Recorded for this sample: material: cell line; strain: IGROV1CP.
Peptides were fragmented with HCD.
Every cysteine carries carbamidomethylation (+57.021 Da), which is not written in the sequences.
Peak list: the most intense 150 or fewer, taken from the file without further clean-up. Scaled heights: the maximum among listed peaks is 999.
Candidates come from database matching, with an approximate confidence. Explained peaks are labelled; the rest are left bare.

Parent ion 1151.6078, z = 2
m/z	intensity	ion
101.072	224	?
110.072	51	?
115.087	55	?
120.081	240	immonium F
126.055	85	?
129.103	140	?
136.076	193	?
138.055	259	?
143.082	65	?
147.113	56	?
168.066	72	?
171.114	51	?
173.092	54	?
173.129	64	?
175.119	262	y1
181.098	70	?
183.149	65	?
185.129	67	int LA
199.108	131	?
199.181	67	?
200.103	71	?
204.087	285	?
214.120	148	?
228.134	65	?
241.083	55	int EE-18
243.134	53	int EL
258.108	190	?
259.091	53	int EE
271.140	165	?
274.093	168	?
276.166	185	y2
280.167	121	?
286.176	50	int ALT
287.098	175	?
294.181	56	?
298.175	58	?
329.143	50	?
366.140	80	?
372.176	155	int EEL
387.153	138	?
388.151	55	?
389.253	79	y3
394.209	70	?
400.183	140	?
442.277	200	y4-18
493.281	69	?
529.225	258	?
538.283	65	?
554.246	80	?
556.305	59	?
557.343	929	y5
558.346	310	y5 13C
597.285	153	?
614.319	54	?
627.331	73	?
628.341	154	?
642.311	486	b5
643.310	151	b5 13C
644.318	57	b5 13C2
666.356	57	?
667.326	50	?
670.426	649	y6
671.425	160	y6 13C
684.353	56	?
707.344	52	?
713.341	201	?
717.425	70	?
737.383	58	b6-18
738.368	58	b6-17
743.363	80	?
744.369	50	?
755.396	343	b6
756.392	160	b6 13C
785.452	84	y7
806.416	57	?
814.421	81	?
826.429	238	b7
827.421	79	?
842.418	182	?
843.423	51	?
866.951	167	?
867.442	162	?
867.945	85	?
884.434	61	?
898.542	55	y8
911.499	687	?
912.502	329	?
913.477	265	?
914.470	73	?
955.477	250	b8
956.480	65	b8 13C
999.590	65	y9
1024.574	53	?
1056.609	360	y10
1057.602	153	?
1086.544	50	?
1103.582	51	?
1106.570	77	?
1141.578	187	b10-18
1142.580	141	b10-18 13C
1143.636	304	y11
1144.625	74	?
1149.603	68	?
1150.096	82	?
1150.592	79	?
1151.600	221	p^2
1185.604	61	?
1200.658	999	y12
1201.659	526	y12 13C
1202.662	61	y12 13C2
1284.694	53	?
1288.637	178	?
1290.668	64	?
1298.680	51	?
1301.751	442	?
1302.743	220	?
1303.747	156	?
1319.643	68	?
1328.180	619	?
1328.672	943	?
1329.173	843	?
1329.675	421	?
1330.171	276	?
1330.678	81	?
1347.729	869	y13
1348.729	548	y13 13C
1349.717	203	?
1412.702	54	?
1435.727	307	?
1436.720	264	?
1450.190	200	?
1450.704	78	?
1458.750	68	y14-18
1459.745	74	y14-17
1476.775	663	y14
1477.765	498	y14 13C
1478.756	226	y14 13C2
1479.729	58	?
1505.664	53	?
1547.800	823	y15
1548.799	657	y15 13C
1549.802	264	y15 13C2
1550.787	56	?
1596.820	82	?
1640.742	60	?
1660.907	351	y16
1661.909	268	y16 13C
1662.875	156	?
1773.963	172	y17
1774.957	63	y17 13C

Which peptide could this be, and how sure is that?
[Carbamyl]-AREELLAEFGSGTLDLPALTR
Reliability: 99%

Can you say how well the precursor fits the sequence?
m/z calculated: 1151.6055. Resulting error: +2.0 ppm.

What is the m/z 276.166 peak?
The ion y2 gives the peak at m/z 276.166; it corresponds to the last 2 residues (TR), charge 1+.